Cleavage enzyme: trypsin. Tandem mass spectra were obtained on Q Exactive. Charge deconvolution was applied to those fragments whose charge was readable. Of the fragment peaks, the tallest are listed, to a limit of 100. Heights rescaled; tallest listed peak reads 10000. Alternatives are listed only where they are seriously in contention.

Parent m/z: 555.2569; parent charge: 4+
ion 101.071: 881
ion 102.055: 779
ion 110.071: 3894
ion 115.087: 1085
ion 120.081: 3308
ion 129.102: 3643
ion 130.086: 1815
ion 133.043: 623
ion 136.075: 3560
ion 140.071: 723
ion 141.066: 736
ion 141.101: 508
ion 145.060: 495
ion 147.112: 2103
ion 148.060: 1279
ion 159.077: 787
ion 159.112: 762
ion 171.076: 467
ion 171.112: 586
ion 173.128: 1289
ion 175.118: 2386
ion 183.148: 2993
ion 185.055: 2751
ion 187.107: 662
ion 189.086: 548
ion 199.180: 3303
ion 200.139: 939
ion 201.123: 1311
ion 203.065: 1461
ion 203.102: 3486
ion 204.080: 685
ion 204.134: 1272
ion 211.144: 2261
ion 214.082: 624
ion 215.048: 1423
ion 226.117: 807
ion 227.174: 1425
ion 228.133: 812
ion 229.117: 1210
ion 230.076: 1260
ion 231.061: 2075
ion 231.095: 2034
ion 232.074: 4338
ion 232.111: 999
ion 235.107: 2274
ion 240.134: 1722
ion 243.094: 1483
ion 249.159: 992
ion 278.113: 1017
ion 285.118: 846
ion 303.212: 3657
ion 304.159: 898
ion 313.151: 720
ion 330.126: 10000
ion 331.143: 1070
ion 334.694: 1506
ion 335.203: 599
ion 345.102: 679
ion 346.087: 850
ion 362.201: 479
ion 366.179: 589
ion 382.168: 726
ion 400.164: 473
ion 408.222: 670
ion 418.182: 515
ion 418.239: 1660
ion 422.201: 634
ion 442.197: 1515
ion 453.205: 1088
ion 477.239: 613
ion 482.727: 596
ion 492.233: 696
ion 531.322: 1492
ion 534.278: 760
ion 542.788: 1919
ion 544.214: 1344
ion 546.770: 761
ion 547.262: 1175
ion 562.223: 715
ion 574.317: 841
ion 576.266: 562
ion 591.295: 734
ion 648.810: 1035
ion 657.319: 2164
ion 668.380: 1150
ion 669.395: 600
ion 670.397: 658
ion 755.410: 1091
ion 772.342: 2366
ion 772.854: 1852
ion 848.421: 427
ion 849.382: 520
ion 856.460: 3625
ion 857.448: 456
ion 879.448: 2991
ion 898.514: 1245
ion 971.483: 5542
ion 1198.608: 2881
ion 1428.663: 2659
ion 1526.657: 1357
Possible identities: {"AC(cam)VSGSIDDDNLDTSHIDRK": 0.99}
Modifications: carbamidomethylation on C2
Monoisotopic mass: 2216.9968 Da
Mass error: +0.8 ppm
Matched intensity: 40%
Backbone bonds with an ion: 16 of 19
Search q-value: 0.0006
Neutral mass: 2216.998 Da
Order taken from the database: A1-C2, S4-S6
Interpreted peaks: [(147.112, "y1"), (303.212, "y2"), (418.239, "y3"), (531.322, "y4"), (668.380, "y5"), (334.694, "y5++"), (755.410, "y6"), (856.460, "y7"), (971.483, "y8"), (542.788, "y9++"), (362.201, "y9+++"), (1198.608, "y10"), (657.319, "y11++"), (1428.663, "y12"), (772.342, "y13++"), (232.074, "b2"), (331.143, "b3"), (562.223, "b6"), (129.102, "y1-H2O"), (130.086, "y1-NH3"), (477.239, "y8-H2O++"), (534.278, "y9-NH3++"), (591.295, "y10-NH3++"), (648.810, "y11-NH3++"), (1526.657, "y13-NH3"), (400.164, "b4-H2O"), (544.214, "b6-H2O"), (204.080, "a2"), (345.102, "int(DDN)"), (346.087, "int(DDD)"), (453.205, "int(SHID)"), (110.071, "Imm-H"), (133.043, "Imm-C(cam)")]